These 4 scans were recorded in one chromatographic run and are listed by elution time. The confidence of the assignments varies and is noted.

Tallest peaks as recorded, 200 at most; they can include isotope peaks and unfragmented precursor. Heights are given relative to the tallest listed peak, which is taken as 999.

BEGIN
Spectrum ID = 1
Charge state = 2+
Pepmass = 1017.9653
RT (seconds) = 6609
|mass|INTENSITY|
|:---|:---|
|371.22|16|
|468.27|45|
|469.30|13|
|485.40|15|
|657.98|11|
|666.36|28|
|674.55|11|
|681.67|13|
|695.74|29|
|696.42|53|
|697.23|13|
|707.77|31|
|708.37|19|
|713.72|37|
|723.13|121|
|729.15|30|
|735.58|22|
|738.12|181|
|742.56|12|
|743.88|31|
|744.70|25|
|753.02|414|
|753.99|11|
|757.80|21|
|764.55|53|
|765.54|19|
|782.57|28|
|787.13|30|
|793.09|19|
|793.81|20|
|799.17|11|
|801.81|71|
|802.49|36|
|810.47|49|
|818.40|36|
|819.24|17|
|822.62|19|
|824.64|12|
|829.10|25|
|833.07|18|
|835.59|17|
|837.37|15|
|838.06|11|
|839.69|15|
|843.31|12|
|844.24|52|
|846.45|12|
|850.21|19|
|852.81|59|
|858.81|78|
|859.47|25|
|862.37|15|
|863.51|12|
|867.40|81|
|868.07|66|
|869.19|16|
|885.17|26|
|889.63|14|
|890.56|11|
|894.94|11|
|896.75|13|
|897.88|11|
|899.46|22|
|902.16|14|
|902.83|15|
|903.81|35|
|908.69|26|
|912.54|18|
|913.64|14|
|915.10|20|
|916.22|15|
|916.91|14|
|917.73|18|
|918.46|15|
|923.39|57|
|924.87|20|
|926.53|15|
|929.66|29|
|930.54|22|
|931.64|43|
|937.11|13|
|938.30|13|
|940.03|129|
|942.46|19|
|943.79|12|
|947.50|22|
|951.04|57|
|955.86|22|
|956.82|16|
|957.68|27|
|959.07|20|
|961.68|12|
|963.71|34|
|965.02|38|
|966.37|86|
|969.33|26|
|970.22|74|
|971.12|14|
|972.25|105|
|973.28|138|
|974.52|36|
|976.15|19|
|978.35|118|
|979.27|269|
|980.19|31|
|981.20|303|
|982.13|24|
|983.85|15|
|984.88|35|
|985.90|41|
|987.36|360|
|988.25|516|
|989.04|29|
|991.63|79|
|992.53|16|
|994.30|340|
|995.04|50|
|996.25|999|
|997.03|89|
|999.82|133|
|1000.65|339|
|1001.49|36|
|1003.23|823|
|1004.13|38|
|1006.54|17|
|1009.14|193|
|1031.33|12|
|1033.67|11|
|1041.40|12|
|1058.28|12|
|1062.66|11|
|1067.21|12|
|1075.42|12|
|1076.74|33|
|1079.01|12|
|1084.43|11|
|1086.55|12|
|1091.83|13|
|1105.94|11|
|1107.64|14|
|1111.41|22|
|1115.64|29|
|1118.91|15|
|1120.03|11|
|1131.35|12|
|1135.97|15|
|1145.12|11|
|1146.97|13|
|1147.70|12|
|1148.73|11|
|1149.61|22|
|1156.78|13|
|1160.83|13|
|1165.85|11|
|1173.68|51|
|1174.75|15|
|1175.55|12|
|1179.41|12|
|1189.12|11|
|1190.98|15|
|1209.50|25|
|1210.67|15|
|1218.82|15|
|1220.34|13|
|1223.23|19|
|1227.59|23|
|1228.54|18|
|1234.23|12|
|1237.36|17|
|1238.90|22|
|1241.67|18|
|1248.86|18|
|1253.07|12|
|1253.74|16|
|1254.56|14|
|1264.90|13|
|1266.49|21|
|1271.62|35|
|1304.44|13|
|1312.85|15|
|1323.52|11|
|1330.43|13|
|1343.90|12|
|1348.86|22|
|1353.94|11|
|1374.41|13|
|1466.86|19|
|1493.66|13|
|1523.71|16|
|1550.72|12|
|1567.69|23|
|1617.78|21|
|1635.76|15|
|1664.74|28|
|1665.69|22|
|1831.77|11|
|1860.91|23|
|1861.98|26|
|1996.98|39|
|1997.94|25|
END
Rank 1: ATENDIYNFFSPLNPVR + a calcium ion in place of two protons (+37.947 Da) (site open)
Assignment confidence: 40%
Alternative assignments: something unlisted (60%)
Peaks accounted for:
468.27 y4-NH3
469.30 y4-NH3 13C
764.55 y7-H2O
765.54 y7-H2O 13C
782.57 y7
810.47 y13(2+)
867.40 y14(2+)
929.66 y8
930.54 y8 13C
1009.14 precursor-H2O(2+)
1076.74 y9
1173.68 y10-NH3
1174.75 y10-NH3 13C
1664.74 b14
1665.69 b14 13C
1860.91 b16
1861.98 b16 13C

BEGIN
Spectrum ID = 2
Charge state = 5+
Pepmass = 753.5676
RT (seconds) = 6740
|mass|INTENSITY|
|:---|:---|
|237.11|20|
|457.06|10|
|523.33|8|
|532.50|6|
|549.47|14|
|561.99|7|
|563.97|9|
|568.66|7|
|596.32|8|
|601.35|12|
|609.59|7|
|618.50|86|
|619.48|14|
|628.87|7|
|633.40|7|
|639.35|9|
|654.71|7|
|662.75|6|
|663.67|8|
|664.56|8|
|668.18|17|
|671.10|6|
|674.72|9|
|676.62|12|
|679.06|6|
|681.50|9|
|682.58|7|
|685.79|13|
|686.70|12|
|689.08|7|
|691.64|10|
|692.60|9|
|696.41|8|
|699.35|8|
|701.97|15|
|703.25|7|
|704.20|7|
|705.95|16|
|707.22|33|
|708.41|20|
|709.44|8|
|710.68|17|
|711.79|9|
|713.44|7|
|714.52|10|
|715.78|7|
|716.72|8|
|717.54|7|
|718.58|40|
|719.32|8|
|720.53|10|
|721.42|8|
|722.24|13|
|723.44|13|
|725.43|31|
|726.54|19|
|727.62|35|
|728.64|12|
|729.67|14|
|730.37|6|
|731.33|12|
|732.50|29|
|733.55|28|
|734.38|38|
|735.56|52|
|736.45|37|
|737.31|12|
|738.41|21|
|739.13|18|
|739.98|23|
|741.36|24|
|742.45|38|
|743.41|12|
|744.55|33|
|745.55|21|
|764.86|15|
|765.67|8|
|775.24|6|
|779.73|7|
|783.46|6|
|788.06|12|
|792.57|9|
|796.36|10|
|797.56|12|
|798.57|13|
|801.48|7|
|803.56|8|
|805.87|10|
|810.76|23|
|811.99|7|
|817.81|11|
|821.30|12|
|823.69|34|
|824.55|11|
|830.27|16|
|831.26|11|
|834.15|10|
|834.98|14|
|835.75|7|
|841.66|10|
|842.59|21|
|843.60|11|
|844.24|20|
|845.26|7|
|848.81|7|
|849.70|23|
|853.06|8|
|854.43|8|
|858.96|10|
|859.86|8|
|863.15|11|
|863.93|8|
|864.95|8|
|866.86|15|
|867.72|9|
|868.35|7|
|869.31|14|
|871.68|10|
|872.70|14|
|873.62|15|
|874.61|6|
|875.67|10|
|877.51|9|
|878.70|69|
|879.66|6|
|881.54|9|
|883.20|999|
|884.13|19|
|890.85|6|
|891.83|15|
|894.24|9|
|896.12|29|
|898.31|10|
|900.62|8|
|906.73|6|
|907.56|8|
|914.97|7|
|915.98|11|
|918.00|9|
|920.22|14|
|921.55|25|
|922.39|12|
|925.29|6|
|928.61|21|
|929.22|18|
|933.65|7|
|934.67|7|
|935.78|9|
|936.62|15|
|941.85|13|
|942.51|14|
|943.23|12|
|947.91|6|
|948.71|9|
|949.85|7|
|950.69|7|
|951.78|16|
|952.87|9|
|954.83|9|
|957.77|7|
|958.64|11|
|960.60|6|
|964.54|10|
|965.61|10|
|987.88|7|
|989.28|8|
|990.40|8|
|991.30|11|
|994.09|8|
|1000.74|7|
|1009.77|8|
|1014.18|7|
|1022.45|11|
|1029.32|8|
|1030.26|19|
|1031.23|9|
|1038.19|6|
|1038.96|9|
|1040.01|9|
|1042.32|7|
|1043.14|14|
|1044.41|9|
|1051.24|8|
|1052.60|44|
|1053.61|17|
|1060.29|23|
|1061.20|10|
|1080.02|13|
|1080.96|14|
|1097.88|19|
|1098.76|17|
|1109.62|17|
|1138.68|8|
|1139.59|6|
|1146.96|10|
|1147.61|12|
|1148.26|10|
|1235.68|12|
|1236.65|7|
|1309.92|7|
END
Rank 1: VHPLHDFILELYQTGSTEPVDVPPELC[Carbamidomethyl]HGIQGK + a calcium ion in place of two protons (+37.947 Da) (site open)
Assignment confidence: 40%
Alternative assignments: something unlisted (60%)
Peaks accounted for:
237.11 b2
618.50 y11(2+)
725.43 y13(2+)
823.69 y15(2+)
1060.29 b18(2+)

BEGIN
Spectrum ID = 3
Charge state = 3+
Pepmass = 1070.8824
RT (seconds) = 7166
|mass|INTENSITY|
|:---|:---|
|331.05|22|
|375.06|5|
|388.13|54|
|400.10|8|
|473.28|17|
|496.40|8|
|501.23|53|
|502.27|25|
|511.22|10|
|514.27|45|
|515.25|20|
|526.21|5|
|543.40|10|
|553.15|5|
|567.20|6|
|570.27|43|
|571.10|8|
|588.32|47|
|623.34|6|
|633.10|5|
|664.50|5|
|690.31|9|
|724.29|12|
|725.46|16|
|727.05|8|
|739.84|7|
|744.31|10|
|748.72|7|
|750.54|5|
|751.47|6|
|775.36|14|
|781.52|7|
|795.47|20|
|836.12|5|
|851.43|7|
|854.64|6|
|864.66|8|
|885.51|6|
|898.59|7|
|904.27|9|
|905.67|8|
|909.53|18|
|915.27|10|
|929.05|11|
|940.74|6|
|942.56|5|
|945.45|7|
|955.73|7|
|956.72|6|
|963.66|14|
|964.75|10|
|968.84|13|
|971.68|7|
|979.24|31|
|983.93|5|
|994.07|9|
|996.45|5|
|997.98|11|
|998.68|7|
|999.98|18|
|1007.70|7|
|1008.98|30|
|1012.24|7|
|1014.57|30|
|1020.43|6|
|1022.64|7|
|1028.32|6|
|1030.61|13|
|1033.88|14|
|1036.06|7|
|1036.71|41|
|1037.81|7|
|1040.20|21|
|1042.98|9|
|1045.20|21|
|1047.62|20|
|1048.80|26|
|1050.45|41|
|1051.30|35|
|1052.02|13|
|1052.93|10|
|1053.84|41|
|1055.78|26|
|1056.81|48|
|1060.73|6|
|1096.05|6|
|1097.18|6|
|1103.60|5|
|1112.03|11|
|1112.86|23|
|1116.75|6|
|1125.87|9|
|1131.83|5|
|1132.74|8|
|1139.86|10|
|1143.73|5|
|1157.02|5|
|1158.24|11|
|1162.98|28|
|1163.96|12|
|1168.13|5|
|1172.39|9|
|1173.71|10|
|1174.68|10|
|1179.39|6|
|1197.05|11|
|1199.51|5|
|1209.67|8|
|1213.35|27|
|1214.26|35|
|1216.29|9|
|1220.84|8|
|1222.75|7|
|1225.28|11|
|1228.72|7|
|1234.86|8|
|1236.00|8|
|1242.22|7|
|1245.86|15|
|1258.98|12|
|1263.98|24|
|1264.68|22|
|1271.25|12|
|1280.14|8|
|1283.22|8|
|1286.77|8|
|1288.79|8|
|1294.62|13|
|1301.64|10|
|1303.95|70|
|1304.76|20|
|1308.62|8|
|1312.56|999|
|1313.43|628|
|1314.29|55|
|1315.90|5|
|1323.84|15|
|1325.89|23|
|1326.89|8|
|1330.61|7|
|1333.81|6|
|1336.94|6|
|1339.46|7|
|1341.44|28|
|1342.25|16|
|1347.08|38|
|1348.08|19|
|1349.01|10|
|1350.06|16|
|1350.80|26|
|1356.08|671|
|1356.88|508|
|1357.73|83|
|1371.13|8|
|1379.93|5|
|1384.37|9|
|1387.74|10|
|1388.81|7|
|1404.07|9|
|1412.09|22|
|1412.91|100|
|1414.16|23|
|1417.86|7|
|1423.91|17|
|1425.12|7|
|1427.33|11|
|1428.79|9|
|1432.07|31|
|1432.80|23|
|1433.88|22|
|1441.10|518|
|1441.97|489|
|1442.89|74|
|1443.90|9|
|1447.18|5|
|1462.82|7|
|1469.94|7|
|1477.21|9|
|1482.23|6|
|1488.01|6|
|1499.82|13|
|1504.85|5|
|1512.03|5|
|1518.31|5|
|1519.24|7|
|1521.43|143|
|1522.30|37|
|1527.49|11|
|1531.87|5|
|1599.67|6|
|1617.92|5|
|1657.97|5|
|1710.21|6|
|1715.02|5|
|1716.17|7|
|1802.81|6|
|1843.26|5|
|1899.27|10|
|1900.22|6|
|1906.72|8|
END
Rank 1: [Carbamidomethyl]-IC[Carbamidomethyl]GLSPTTTLAIYFEVVNQHNAPIPQGGR
Assignment confidence: 85%
Alternative assignments: something unlisted (15%)
Molecular formula: C142H224N40O43S
Precursor error: -1.2 ppm
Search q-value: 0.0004
Peaks accounted for:
331.05 b2
388.13 b3
501.23 b4
514.27 y5
515.25 y5 13C
570.27 b5-H2O
571.10 b5-H2O 13C
588.32 b5
1055.78 y19(2+)
1162.98 y21(2+)
1213.35 y22(2+)
1263.98 y23(2+)
1312.56 y24(2+)
1356.08 y25(2+)
1412.09 y26(2+)
1441.10 y27(2+)

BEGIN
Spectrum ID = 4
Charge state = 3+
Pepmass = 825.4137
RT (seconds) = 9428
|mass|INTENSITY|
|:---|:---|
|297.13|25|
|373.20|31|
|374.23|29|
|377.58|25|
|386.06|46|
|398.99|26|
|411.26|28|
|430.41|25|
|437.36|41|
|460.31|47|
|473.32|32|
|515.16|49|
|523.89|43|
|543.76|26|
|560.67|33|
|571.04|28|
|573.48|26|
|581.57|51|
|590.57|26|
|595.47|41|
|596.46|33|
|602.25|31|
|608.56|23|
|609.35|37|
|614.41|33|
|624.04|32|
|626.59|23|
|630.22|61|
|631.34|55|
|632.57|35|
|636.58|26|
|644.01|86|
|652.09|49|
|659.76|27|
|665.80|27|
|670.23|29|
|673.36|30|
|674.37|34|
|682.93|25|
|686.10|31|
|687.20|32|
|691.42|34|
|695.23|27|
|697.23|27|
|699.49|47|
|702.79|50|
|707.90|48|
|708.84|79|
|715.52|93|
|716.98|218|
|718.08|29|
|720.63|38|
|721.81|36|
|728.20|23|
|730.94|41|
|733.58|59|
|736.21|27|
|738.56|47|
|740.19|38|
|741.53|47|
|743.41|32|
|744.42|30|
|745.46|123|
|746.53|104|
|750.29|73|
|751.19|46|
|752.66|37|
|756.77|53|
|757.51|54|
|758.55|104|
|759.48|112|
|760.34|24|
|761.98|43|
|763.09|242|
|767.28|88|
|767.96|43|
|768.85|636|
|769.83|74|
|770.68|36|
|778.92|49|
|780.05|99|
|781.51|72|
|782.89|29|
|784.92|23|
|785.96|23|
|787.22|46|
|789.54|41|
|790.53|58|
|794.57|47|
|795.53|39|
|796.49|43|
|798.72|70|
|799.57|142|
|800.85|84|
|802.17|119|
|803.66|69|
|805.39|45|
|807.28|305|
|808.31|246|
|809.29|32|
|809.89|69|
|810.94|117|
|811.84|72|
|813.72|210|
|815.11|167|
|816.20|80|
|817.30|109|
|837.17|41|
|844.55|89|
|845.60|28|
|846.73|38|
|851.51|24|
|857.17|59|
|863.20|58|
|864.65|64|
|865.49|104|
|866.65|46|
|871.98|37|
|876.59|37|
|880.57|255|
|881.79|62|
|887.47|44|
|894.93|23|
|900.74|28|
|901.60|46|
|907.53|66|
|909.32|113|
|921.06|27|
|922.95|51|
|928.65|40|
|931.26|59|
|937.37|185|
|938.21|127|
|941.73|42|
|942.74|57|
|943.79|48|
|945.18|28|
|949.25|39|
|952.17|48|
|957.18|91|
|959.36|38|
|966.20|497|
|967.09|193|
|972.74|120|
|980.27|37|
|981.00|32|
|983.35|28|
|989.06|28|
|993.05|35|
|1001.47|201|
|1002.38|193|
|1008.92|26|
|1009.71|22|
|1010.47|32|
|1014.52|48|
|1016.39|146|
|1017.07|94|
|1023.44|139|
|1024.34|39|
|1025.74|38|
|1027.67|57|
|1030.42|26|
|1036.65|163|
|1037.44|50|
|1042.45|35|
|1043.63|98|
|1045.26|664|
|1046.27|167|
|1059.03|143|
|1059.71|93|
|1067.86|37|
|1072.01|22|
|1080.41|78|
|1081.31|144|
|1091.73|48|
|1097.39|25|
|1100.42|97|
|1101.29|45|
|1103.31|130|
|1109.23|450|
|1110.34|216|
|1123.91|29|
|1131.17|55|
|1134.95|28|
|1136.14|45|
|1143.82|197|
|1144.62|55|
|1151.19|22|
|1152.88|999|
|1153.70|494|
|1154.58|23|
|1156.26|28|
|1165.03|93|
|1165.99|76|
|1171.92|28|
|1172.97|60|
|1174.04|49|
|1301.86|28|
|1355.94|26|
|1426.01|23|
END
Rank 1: no reliable match

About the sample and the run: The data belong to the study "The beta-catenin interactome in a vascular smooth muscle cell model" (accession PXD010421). Source organism: Rattus norvegicus. NP-40 lysates immunoprecipitated with anti-beta-catenin or rabbit serum on agarose beads, ammonium hydroxide elution, DTT/iodoacetamide, trypsin digestion; nanoLC C18 60 min gradient, Orbitrap Elite, CID MS/MS in ion trap. Sample conditions: strain: A10 (ATCC CRL-1476); material: aortic vascular smooth muscle cells; medium: high glucose DMEM with 10% fetal bovine serum; treatment: rabbit serum control pull-down; extract: immunoprecipitate eluate. The digest was prepared with trypsin. Note that the data were acquired on LTQ Orbitrap Elite with CID fragmentation. Low-resolution MS/MS; allow 0.5 m/z on fragment masses.